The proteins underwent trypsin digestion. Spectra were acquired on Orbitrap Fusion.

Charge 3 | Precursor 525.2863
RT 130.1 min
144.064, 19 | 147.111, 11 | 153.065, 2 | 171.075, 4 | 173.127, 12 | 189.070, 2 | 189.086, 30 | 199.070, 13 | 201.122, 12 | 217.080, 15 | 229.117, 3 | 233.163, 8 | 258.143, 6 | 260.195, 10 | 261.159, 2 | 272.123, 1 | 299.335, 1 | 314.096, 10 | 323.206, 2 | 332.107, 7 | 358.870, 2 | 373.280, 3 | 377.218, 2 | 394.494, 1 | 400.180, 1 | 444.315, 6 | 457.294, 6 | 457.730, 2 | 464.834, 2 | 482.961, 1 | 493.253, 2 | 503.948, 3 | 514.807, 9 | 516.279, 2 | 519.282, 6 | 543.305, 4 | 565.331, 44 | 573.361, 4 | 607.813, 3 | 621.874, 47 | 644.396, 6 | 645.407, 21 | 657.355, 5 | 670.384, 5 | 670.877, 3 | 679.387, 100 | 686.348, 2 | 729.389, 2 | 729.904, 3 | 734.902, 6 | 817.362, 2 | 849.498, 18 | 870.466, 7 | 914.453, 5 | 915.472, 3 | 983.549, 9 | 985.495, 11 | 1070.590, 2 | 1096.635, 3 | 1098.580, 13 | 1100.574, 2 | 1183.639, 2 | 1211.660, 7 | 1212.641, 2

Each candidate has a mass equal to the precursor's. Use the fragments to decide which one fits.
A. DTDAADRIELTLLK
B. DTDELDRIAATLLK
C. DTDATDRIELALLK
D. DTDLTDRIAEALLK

Final answer: D, DTDLTDRIAEALLK.

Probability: 99%
Interpreted peaks: 147.111 y1, 189.086 a2, 199.070 b2-H2O, 201.122 DL-CO internal, 217.080 b2, 229.117 DL internal, 260.195 y2, 272.123 AEA internal, 314.096 b3-H2O, 332.107 b3, 373.280 y3, 400.180 b7-H2O 2+, 444.315 y4, 457.294 y8 2+, 514.807 y9 2+, 519.282 precursor-H2O 3+, 565.331 y10 2+, 573.361 y5, 621.874 y11 2+, 644.396 y6, 670.384 y12-H2O 2+, 670.877 y12-NH3 2+, 679.387 y12 2+, 729.904 y13 2+, 817.362 b7